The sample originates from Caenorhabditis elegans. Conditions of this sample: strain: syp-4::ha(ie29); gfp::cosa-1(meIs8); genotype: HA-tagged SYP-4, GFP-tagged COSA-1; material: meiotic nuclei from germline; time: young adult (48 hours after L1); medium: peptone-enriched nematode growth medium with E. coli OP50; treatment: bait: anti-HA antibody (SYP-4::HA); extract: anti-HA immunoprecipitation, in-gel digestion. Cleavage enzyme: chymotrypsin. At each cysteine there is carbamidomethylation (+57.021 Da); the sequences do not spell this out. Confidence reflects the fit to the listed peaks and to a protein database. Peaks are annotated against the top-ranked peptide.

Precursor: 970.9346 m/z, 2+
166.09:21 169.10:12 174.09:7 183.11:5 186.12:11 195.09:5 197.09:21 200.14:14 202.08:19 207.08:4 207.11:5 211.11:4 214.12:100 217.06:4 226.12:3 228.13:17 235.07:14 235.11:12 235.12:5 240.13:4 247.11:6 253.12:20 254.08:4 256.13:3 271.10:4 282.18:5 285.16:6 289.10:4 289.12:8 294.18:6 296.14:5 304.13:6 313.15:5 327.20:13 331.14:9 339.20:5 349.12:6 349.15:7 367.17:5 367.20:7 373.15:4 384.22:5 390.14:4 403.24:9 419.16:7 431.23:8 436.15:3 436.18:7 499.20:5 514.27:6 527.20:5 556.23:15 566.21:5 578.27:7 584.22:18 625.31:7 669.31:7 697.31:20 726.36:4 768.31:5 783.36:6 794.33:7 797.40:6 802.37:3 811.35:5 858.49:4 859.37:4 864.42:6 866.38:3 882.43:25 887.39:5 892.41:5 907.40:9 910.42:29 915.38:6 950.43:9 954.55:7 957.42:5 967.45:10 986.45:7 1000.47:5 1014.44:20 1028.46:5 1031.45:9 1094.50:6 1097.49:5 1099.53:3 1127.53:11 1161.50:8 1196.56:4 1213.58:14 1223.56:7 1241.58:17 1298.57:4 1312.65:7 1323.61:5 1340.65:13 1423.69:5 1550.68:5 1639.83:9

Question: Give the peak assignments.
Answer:
166.09,y1
186.12,a2
197.09,b2-NH3
214.12,b2
235.11,y2-H2O
253.12,y2
271.10,int(SNS-H2O)
285.16,int(NLG)
289.10,int(GCA)
289.12,int(SNS)
296.14,int(TGH)
327.20,b3
331.14,int(LGC)
349.12,int(M(ox)SN)
349.15,y3-H2O
367.17,int(ATGH)
367.20,b4-NH3
384.22,b4
390.14,int(GCAT)
431.23,int(PSFV)
436.15,int(M(ox)SNS)
436.18,y4-H2O
578.27,int(PSFVM(ox))
882.43,a9
892.41,b9-H2O
910.42,b9
967.45,y9-CH4SO
1031.45,y9
1094.50,b11
1213.58,a12
1223.56,b12-H2O
1241.58,b12
1312.65,a13
1323.61,b13-NH3
1340.65,b13
1423.69,b14-CH4SO
1550.68,y15-CH4SO

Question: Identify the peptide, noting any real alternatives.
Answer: VNLGCATGHPSFVM(ox)SNSF (0.99)

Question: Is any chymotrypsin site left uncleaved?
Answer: Yes, 2: after L3 and F12.